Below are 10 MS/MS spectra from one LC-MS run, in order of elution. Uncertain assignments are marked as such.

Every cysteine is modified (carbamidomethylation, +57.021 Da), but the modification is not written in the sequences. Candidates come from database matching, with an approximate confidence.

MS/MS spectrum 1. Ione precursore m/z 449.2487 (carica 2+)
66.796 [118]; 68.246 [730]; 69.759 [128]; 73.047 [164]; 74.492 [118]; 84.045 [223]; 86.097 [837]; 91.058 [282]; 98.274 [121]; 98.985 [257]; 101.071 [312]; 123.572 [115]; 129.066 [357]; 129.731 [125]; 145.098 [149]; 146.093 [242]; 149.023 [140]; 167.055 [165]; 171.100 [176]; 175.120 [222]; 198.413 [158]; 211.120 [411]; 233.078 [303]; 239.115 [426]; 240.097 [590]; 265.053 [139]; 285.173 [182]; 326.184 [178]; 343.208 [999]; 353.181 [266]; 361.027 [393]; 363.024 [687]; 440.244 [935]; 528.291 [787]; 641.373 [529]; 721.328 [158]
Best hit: QQLGQPAR
Posterior probability: 0.85
Close rivals: none
Molecular formula: C37H64N14O12; Theoretical neutral mass: 896.4828 Da; Bond coverage: 4 of 7
Peaks accounted for: 84.05: imm Q-NH3; 86.10: imm L/I; 101.07: a1; 175.12: y1; 239.12: b2-H2O; 240.10: b2-NH3; 326.18: y3-NH3; 343.21: y3; 353.18: b3-NH3; 440.24: precursor-H2O(2+); 528.29: y5; 641.37: y6

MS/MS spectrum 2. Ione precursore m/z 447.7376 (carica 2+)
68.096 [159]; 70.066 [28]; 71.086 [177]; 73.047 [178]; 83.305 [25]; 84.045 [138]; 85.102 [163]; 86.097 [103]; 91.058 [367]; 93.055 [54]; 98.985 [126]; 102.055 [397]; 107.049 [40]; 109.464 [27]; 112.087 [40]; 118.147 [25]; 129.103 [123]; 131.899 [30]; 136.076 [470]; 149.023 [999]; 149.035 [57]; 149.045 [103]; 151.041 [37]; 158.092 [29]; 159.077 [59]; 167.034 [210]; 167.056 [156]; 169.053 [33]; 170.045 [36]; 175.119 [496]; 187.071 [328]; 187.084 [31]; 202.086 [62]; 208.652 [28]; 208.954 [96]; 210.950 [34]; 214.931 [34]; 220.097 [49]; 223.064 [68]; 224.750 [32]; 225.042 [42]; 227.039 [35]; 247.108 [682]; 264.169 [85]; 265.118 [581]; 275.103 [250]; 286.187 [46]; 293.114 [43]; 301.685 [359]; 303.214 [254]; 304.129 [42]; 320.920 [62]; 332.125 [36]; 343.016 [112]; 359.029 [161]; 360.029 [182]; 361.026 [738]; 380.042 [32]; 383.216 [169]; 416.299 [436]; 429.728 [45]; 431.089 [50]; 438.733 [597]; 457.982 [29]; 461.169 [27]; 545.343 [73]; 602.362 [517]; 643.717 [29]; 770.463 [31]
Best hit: EYGELKR
Posterior probability: 0.98
Close rivals: none
Molecular formula: C39H63N11O13; Theoretical neutral mass: 893.4607 Da; Bond coverage: 6 of 6
Peaks accounted for: 84.05: imm E-H2O; 86.10: imm L/I; 102.06: a1; 112.09: imm R-NH3; 136.08: imm Y; 158.09: y1-NH3; 159.08: internal GE-CO; 175.12: y1; 187.07: internal GE; 264.17: y4-H2O(2+); 265.12: a2; 275.10: b2-H2O; 286.19: y2-NH3; 293.11: b2; 301.69: y5(2+); 303.21: y2; 332.13: b3-H2O; 383.22: y6(2+); 416.30: y3; 438.73: precursor-H2O(2+); 461.17: b4-H2O; 545.34: y4; 602.36: y5

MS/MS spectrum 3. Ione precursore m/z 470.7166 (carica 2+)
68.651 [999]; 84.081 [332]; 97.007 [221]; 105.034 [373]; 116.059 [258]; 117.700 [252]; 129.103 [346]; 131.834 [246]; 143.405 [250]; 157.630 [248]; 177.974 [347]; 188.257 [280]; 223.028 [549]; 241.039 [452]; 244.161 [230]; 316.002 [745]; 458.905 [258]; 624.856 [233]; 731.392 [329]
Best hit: unassigned

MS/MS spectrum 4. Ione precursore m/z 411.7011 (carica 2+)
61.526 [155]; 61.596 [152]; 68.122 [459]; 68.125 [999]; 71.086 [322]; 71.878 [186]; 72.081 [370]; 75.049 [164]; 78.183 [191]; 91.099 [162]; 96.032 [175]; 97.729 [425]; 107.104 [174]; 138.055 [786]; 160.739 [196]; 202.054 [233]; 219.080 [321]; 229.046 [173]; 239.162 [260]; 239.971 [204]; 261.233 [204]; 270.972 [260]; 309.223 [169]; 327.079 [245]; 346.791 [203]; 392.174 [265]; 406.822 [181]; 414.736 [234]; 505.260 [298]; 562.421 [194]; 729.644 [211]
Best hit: not identified

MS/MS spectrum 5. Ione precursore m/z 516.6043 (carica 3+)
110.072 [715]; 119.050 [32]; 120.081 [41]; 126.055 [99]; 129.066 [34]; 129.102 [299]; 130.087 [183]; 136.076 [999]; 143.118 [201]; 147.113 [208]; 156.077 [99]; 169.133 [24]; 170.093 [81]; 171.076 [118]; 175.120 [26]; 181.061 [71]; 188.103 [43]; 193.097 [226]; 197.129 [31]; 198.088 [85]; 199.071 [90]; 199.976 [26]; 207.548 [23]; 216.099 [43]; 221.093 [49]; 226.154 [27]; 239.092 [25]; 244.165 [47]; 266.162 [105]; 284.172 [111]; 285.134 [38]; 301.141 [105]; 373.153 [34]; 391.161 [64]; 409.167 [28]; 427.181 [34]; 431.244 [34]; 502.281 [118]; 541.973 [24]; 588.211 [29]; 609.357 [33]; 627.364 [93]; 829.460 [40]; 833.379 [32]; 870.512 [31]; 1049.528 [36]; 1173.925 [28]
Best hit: no reliable match

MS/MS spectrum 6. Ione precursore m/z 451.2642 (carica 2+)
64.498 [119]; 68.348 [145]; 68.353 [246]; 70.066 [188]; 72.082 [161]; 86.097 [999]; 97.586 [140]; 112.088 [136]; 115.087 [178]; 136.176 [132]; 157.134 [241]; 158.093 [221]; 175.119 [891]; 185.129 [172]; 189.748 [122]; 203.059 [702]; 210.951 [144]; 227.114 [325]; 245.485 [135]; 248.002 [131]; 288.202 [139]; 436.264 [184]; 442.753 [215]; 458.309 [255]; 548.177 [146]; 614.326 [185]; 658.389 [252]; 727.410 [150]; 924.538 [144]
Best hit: SRAEGILR
Posterior probability: 0.75
Close rivals: none
Peaks accounted for: 86.10: imm L/I; 112.09: imm R-NH3; 158.09: y1-NH3; 175.12: y1; 227.11: b2-NH3; 288.20: y2; 442.75: precursor-NH3(2+); 458.31: y4; 614.33: b6; 658.39: y6; 727.41: b7

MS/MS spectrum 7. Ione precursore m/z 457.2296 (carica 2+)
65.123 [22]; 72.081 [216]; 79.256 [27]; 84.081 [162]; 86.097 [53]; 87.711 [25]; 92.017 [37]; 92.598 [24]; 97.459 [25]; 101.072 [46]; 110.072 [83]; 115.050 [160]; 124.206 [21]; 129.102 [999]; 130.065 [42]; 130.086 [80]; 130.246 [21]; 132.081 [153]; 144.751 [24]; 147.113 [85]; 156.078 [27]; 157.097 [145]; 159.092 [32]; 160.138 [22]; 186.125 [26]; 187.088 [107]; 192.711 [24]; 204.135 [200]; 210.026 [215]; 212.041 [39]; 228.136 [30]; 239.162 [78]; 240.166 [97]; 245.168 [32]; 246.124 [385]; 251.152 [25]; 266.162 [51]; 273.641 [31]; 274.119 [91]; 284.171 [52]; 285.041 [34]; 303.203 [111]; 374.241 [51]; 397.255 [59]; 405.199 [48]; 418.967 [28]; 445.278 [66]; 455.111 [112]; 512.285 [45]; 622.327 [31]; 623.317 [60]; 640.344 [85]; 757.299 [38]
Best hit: SWQDLHK
Posterior probability: 0.90
Close rivals: none
Molecular formula: C41H60N12O12; Theoretical neutral mass: 912.4454 Da; Bond coverage: 5 of 6
Peaks accounted for: 84.08: imm K-NH3; 86.10: imm L/I; 101.07: imm Q; 110.07: imm H; 129.10: y1-H2O; 130.09: y1-NH3; 147.11: y1; 159.09: imm W; 246.12: a2; 266.16: y2-H2O; 274.12: b2; 284.17: y2; 397.26: y3; 405.20: y6-NH3(2+); 512.29: y4; 622.33: y5-H2O; 623.32: y5-NH3; 640.34: y5

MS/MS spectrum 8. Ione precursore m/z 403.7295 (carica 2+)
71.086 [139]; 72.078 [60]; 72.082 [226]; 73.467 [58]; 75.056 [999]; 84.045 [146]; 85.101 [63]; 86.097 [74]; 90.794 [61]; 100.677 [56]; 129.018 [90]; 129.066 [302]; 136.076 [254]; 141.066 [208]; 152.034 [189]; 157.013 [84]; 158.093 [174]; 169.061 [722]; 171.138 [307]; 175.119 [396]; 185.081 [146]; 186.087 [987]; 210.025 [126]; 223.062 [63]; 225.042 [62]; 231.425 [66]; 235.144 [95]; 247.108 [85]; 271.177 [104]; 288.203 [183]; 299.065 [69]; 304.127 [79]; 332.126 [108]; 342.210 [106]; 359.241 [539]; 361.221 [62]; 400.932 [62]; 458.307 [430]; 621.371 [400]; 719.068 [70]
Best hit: GQYVALR
Posterior probability: 0.90
Close rivals: none
Molecular formula: C36H59N11O10; Theoretical neutral mass: 805.4446 Da; Bond coverage: 5 of 6
Peaks accounted for: 72.08: imm V; 84.05: imm Q-NH3; 86.10: imm L/I; 136.08: imm Y; 158.09: a2; 169.06: b2-NH3; 175.12: y1; 186.09: b2; 271.18: y2-NH3; 288.20: y2; 332.13: b3-NH3; 342.21: y3-NH3; 359.24: y3; 458.31: y4; 621.37: y5

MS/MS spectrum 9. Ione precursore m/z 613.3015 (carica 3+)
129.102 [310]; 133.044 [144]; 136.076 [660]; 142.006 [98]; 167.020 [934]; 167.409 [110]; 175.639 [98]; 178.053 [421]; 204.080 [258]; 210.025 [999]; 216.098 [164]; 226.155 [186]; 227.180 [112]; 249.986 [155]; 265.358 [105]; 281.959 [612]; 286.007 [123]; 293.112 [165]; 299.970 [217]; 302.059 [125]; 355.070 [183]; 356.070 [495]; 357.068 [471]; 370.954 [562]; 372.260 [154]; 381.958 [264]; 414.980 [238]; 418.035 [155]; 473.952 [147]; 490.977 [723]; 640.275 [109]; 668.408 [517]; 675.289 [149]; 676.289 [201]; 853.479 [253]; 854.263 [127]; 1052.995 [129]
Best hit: CANTFVYEGGAPAGAPKK
Posterior probability: 0.60
Close rivals: none
Peaks accounted for: 129.10: y1-H2O; 133.04: a1; 136.08: imm Y; 204.08: a2; 372.26: y3; 668.41: y7; 675.29: b6-H2O; 676.29: b6-NH3; 853.48: y10

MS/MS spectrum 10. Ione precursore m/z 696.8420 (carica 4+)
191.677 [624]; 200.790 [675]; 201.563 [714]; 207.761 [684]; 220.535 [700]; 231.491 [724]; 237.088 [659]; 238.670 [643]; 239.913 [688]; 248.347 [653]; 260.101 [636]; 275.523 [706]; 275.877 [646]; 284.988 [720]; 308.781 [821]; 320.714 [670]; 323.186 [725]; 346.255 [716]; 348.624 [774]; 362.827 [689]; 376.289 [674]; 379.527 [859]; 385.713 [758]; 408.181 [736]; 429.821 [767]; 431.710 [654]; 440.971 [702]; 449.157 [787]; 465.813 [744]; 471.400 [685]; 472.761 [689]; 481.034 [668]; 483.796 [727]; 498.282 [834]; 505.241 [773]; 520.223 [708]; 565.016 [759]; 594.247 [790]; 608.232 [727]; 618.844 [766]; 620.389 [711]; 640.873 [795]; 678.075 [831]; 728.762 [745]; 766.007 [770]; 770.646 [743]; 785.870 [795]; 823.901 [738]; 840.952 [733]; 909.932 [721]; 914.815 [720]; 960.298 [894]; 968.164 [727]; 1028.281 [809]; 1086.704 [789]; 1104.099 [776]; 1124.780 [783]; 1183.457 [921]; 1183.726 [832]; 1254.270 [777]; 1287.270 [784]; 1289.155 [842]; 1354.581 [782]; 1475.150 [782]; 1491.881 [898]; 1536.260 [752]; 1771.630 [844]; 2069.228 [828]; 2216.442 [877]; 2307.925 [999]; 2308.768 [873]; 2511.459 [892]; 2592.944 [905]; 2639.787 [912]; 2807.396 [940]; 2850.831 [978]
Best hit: none found

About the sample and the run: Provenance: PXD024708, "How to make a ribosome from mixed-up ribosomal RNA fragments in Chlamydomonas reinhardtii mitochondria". The sample was obtained from Chlamydomonas reinhardtii. The digestion used trypsin. Analysis was carried out on Q Exactive.